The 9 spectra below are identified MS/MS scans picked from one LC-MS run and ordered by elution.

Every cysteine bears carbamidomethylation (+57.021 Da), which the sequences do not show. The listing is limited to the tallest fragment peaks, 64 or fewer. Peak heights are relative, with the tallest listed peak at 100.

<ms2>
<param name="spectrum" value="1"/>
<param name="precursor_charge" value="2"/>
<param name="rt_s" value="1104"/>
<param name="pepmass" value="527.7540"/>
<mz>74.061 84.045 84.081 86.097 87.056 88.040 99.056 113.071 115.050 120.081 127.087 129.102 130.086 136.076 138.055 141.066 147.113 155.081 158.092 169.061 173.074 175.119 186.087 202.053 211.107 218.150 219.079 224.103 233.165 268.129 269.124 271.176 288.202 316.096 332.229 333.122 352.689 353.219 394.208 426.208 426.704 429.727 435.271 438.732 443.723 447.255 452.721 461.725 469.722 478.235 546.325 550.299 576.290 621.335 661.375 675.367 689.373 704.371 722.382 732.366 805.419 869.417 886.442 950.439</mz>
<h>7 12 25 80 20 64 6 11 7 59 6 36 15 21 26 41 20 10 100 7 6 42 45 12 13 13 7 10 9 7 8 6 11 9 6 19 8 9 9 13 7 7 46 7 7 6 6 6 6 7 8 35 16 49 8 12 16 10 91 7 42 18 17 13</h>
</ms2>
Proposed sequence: NAM(+15.99)TADFLR [secure, 99%]
Matched peaks: 74.061 is imm(T), 86.097 is imm(L/I), 87.056 is a1, 88.040 is imm(D), 120.081 is imm(F), 158.092 is a2, 169.061 is b2-NH3, 175.119 is y1, 186.087 is b2, 219.079 is int(AM(+15.99)), 269.124 is b3-CH4SO, 271.176 is y2-NH3, 288.202 is y2, 316.096 is b3-NH3, 333.122 is b3, 352.689 is y6-H2O^2, 426.208 is y7-H2O^2, 426.704 is y7-NH3^2, 435.271 is y3, 461.725 is y8-H2O^2, 550.299 is y4, 621.335 is y5, 704.371 is y6-H2O, 722.382 is y6, 805.419 is y7-CH4SO, 869.417 is y7

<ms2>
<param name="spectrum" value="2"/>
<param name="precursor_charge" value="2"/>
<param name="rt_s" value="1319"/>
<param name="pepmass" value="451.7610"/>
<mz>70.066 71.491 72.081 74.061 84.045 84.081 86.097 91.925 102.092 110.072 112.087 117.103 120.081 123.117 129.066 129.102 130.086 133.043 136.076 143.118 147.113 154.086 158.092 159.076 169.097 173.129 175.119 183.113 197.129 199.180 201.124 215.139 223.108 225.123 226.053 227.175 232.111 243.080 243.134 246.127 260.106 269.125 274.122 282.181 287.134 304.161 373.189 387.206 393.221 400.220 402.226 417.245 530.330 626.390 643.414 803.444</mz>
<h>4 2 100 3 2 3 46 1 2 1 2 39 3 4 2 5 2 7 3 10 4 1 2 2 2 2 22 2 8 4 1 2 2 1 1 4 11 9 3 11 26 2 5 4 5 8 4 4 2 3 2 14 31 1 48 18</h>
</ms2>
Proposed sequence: VCLLIER [secure, 99%]
Matched peaks: 72.081 is imm(V), 84.045 is imm(E-H2O), 86.097 is imm(L/I), 112.087 is imm(R-NH3), 133.043 is imm(C(cam)), 158.092 is y1-NH3, 175.119 is y1, 199.180 is int(LL-CO), 215.139 is int(IE-CO), 225.123 is int(IE-H2O), 227.175 is int(LL), 232.111 is a2, 243.134 is int(IE), 246.127 is int(CL-CO), 260.106 is b2, 274.122 is int(CL), 287.134 is y2-NH3, 304.161 is y2, 373.189 is b3, 387.206 is int(CLL), 393.221 is y6-H2O^2, 400.220 is y3-NH3, 402.226 is y6^2, 417.245 is y3, 530.330 is y4, 626.390 is y5-NH3, 643.414 is y5, 803.444 is y6

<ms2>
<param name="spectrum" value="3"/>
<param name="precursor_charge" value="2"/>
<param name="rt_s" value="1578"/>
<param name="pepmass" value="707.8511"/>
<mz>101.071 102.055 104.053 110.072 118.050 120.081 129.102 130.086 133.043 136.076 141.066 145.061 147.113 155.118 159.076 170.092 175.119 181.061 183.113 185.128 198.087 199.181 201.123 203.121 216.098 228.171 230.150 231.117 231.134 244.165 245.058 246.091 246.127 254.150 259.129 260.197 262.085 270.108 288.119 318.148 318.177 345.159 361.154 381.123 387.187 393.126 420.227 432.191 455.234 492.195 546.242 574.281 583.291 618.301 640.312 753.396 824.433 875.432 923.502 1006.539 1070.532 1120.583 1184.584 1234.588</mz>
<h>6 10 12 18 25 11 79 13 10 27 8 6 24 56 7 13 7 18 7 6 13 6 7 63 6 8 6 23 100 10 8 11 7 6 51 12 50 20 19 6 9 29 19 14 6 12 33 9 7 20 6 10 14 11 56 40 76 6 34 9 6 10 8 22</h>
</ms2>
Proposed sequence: VMNM(+15.99)VALGYCLK [secure, 99%]
Matched peaks: 104.053 is imm(M), 129.102 is y1-H2O, 130.086 is y1-NH3, 133.043 is imm(C(cam)), 136.076 is imm(Y), 147.113 is y1, 203.121 is a2, 231.117 is b2, 260.197 is y2, 318.148 is int(M(+15.99)VA), 345.159 is b3, 361.154 is int(NM(+15.99)V), 381.123 is int(GYC), 393.126 is int(MNM(+15.99)), 420.227 is y3, 432.191 is int(NM(+15.99)VA), 492.195 is b4, 583.291 is y4, 640.312 is y5, 753.396 is y6, 824.433 is y7, 923.502 is y8, 1006.539 is y9-CH4SO, 1070.532 is y9, 1120.583 is y10-CH4SO, 1184.584 is y10

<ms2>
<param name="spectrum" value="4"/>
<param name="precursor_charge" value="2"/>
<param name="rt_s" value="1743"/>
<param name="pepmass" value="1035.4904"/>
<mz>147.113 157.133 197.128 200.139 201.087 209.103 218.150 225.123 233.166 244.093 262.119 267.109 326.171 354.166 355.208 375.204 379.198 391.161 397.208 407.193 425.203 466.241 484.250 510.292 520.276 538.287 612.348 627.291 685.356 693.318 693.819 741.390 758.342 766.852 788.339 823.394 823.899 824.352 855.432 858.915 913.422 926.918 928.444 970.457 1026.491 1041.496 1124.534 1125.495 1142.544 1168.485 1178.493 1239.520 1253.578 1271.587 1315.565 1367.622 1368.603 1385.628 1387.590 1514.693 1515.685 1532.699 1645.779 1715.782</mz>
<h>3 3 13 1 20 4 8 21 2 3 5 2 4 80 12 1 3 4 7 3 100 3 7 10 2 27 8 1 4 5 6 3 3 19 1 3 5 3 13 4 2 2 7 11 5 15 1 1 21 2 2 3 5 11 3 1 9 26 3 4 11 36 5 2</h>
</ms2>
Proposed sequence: (-17.03)-QIEAIFNETADNEKEHAK [secure, 99%]
Matched peaks: 147.113 is y1, 197.128 is a2, 200.139 is y2-H2O, 201.087 is int(EA), 209.103 is int(HA), 218.150 is y2, 225.123 is b2, 244.093 is int(NE), 262.119 is int(FN), 267.109 is int(EH), 326.171 is a3, 354.166 is b3, 355.208 is y3, 375.204 is int(IFN), 391.161 is int(FNE), 397.208 is a4, 407.193 is b4-H2O, 425.203 is b4, 466.241 is y4-H2O, 484.250 is y4, 510.292 is a5, 520.276 is b5-H2O, 538.287 is b5, 612.348 is y5, 627.291 is y11-H2O^2, 685.356 is b6, 693.318 is y12^2, 693.819 is y12^2+i, 741.390 is y6, 758.342 is y13-NH3^2, 766.852 is y13^2, 823.394 is y14^2, 823.899 is y14^2+i, 855.432 is y7, 858.915 is y15^2, 926.918 is b16^2, 928.444 is b8, 970.457 is y8, 1026.491 is parent-H2O^2, 1041.496 is y9, 1124.534 is y10-H2O, 1142.544 is y10, 1253.578 is y11-H2O, 1271.587 is y11, 1367.622 is y12-H2O, 1368.603 is y12-NH3, 1385.628 is y12, 1514.693 is y13-H2O, 1532.699 is y13, 1645.779 is y14, 1715.782 is b15

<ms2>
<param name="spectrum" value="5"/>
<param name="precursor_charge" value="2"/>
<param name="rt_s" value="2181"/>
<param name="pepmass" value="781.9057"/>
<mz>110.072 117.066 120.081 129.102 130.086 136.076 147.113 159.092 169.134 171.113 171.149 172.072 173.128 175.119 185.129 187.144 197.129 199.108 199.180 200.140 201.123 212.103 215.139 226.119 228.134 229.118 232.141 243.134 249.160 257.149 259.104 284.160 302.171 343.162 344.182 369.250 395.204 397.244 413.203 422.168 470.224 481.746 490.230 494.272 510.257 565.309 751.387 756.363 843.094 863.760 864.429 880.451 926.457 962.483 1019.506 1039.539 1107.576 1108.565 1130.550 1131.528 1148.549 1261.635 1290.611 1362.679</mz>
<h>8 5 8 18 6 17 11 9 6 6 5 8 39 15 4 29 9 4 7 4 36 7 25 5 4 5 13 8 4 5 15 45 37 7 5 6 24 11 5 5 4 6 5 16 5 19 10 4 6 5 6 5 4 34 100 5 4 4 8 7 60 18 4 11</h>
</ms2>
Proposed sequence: SLTLEGPNWAVYGR [secure, 99%]
Matched peaks: 136.076 is imm(Y), 159.092 is imm(W), 171.113 is int(AV), 173.128 is a2, 175.119 is y1, 187.144 is int(LT-CO), 197.129 is int(LT-H2O), 201.123 is b2, 212.103 is int(PN), 215.139 is int(LT), 232.141 is y2, 243.134 is int(LE), 284.160 is b3-H2O, 302.171 is b3, 344.182 is int(TLE), 395.204 is y3, 397.244 is b4-H2O, 481.746 is y8^2, 494.272 is y4, 510.257 is y9^2, 565.309 is y5, 751.387 is y6, 962.483 is y8, 1019.506 is y9, 1131.528 is y10-NH3, 1148.549 is y10, 1261.635 is y11, 1362.679 is y12

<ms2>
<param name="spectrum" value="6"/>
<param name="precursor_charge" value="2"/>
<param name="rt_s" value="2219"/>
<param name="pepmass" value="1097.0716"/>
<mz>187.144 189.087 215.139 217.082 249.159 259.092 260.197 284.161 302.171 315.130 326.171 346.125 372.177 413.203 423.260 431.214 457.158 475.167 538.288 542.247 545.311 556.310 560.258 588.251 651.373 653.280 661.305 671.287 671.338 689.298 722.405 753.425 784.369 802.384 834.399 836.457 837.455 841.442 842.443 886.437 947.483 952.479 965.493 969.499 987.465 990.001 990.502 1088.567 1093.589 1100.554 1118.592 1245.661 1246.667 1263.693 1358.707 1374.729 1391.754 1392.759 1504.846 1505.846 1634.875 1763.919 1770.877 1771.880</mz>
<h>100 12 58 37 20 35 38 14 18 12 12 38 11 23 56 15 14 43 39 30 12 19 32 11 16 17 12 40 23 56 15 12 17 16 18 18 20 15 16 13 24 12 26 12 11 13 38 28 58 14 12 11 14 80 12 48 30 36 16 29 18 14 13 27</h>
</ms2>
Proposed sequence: TLSEEEIQGIKENALDYIK [secure, 99%]
Matched peaks: 187.144 is a2, 189.087 is int(SE-CO), 215.139 is b2, 217.082 is int(SE), 259.092 is int(EE), 260.197 is y2, 284.161 is b3-H2O, 302.171 is b3, 315.130 is int(ENA), 346.125 is int(SEE), 372.177 is int(EEI), 413.203 is b4-H2O, 423.260 is y3, 431.214 is b4, 475.167 is int(SEEE), 538.288 is y4, 542.247 is b5-H2O, 560.258 is b5, 651.373 is y5, 661.305 is a6, 671.287 is b6-H2O, 689.298 is b6, 722.405 is y6, 784.369 is b7-H2O, 802.384 is b7, 836.457 is y7, 947.483 is y8-H2O, 965.493 is y8, 987.465 is b9, 990.001 is y17^2, 1093.589 is y9, 1100.554 is b10, 1246.667 is y11-NH3, 1263.693 is y11, 1374.729 is y12-NH3, 1391.754 is y12, 1392.759 is y12+i, 1504.846 is y13, 1770.877 is b16, 1771.880 is b16+i

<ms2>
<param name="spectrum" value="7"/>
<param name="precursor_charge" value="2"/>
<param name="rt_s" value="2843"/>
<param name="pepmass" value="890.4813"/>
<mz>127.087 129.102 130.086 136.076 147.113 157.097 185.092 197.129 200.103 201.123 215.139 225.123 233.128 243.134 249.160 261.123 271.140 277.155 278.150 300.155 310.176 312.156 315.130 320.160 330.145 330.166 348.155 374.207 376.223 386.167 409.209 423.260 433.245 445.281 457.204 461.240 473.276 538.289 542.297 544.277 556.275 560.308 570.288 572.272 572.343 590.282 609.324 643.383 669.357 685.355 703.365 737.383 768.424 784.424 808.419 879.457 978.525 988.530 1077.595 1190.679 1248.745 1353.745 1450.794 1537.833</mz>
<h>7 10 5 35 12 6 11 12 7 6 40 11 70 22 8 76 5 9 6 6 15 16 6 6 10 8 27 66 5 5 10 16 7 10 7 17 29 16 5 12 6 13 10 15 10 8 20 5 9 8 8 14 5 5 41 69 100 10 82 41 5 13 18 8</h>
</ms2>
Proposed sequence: ELSPYLVVAAQADLYK [secure, 99%]
Matched peaks: 129.102 is y1-H2O, 130.086 is y1-NH3, 136.076 is imm(Y), 147.113 is y1, 157.097 is int(SP-CO), 185.092 is int(SP), 200.103 is int(AQ), 201.123 is int(LS), 215.139 is a2, 225.123 is b2-H2O, 233.128 is int(PY-CO), 243.134 is b2, 249.160 is int(YL-CO), 261.123 is int(PY), 271.140 is int(AAQ), 277.155 is int(YL), 300.155 is int(ADL), 310.176 is y2, 312.156 is b3-H2O, 315.130 is int(QAD), 330.145 is int(SPY-H2O), 330.166 is b3, 348.155 is int(SPY), 374.207 is int(PYL), 376.223 is int(YLV), 386.167 is int(AQAD), 409.209 is b4-H2O, 423.260 is y3, 461.240 is int(LSPY), 473.276 is int(PYLV), 538.289 is y4, 572.272 is b5-H2O, 572.343 is int(PYLVV), 590.282 is b5, 609.324 is y5, 643.383 is int(PYLVVA), 685.355 is b6-H2O, 703.365 is b6, 737.383 is y6, 784.424 is b7-H2O, 808.419 is y7, 879.457 is y8, 978.525 is y9, 1077.595 is y10, 1190.679 is y11, 1353.745 is y12, 1450.794 is y13, 1537.833 is y14

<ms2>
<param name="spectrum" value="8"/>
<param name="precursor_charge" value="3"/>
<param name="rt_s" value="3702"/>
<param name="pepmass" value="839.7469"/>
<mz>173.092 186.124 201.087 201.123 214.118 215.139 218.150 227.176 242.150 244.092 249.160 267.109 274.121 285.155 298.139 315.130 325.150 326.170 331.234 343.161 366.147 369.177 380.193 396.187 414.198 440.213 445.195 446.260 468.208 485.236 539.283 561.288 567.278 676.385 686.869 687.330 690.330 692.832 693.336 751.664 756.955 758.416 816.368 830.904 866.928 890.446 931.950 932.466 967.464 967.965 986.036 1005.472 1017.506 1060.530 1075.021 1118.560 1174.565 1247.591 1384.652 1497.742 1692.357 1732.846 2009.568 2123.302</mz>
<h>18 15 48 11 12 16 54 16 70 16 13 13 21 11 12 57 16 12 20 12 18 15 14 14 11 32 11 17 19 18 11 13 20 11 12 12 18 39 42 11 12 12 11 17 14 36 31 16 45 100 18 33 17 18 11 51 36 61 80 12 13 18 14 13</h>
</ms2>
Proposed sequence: GIAENVAMAYIHEIDSIEDDIAK [secure, 99%]
Matched peaks: 173.092 is int(AE-CO), 186.124 is int(NV-CO), 201.087 is int(AE), 201.123 is y2-NH3, 214.118 is int(NV), 218.150 is y2, 242.150 is b3, 244.092 is int(EN), 267.109 is int(HE), 274.121 is int(AMA), 285.155 is int(NVA), 315.130 is int(AEN), 325.150 is int(ENV-H2O), 331.234 is y3, 343.161 is int(ENV), 366.147 is int(MAY), 380.193 is int(IHE), 414.198 is int(AENV), 445.195 is int(EIDS), 446.260 is y4, 468.208 is b5-NH3, 485.236 is b5, 561.288 is y5, 567.278 is b6-NH3, 690.330 is y6, 692.832 is y12^2, 693.336 is y12^2+i, 830.904 is y14^2, 890.446 is y8, 931.950 is y16^2, 967.464 is y17^2, 967.965 is y17^2+i, 1005.472 is y9, 1118.560 is y10, 1247.591 is y11, 1384.652 is y12, 1497.742 is y13

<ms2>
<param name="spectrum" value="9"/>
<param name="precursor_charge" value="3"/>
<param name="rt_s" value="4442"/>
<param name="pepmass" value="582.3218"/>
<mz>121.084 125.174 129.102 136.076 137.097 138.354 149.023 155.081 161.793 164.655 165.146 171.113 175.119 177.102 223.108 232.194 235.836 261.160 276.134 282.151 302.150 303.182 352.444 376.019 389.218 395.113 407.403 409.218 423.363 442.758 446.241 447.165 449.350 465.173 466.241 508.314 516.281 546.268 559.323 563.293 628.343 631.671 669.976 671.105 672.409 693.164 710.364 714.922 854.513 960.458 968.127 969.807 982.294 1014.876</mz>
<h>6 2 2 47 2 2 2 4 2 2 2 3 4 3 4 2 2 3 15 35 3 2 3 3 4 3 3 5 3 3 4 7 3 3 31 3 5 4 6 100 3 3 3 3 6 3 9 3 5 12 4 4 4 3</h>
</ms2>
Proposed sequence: IGLFQLLSYFPGFSR [secure, 99%]
Matched peaks: 136.076 is imm(Y), 155.081 is int(PG), 171.113 is b2, 175.119 is y1, 261.160 is int(LF), 276.134 is int(FQ), 282.151 is y5^2, 302.150 is int(FPG), 389.218 is int(LFQ), 409.218 is y3, 446.241 is int(GLFQ), 466.241 is y4, 546.268 is y5-NH3, 559.323 is b5, 563.293 is y5, 672.409 is b6, 710.364 is y6, 854.513 is b8-H2O, 960.458 is y8

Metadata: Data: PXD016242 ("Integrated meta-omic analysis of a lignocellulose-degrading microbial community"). Conditions of this sample: organism: SEM1b microbial consortium (Ruminiclostridium thermocellum, Coprothermobacter proteolyticus, Methanothermobacter thermautotrophicus and others); material: cells from culture; medium: spruce cellulose medium; time: 13 h. Proteolysis: trypsin. How were the spectra acquired? On Q Exactive, using HCD.